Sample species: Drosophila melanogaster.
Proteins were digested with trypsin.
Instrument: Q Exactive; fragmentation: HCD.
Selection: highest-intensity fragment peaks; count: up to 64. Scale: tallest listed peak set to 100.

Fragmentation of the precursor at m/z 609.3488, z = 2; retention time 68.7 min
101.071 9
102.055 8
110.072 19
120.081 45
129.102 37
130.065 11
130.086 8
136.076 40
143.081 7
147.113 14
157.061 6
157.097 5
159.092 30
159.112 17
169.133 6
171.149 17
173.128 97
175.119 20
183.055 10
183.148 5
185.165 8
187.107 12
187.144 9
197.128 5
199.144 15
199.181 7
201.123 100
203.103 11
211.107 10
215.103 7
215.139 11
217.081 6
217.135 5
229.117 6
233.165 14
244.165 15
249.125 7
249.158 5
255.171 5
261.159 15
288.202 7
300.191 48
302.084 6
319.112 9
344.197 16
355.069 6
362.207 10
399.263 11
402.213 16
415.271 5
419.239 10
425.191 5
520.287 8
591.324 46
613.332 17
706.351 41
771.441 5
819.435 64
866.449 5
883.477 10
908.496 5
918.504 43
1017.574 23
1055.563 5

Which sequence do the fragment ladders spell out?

Taking the precursor at m/z 609.3488 with its charge of 2+, we get a neutral mass of 1216.683 Da.

y series | from C-terminus | start H2O + H+ (19.018):
y1 175.119: +156.101 = R
y3 419.239: +244.120 = a gap that may be F + P, or L/I + M (this step gives no order)
y4 520.287: +101.048 = T
y5 591.324: +71.037 = A
y6 706.351: +115.027 = D
y7 819.435: +113.084 = L/I
y8 918.504: +99.069 = V
y9 1017.574: +99.070 = V
Going from the last y ion to the whole peptide (MH+): 200.12 = a gap that may be L/I + S, or T + V (this step gives no order)

b ions in order from the N-terminus, measured from a proton (1.007):
b2 201.123: +200.116 = a gap that may be L/I + S, or T + V (this step gives no order)
b3 300.191: +99.068 = V
b4 399.263: +99.072 = V

These steps get as far as [gap 200.116]VVLDAT[gap 244.120]R, leaving the gaps open. Leu and Ile weigh the same, so both are written L.

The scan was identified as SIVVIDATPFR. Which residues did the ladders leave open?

The gap of 200.116 is SI, calculated 200.116.
The gap of 244.120 is PF, calculated 244.121.
Peptide mass: 1216.682 Da (calculated).

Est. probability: 99%
Peak identities: 175.119 [y1]; 419.239 [y3]; 520.287 [y4]; 591.324 [y5]; 706.351 [y6]; 819.435 [y7]; 918.504 [y8]; 1017.574 [y9]; 201.123 [b2]; 300.191 [b3]; 399.263 [b4]; 402.213 [y3-NH3]; 173.128 [a2]; 171.149 [internal VV-CO]; 199.144 [internal VV]; 229.117 [internal ID]; 120.081 [immonium F]